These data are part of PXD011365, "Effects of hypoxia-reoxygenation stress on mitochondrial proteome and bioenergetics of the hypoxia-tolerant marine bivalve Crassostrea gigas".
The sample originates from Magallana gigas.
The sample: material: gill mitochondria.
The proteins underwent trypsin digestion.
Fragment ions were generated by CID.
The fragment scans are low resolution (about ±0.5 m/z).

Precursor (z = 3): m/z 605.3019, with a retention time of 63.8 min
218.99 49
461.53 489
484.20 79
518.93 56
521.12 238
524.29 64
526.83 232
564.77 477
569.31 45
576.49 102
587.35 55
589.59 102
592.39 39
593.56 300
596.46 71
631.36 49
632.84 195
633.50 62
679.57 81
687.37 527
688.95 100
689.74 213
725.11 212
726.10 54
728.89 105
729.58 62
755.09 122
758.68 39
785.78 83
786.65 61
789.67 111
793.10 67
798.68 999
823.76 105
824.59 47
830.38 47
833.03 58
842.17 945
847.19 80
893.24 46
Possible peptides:
1. MSSMLIDDPKYSWLK | high, 99%
Molecular formula: C82H128N18O24S2 | Error: +2.7 ppm | Explained intensity: 46% | Measured neutral mass: 1812.884 Da
Explained peaks: 218.99 (b2+) | 461.53 (y7++) | 518.93 (y8++) | 576.49 (y9++) | 689.74 (y11++) | 755.09 (y12++) | 789.67 (y13-H2O++) | 798.68 (y13++) | 833.03 (y14-H2O++) | 842.17 (y14++) | 893.24 (b8+)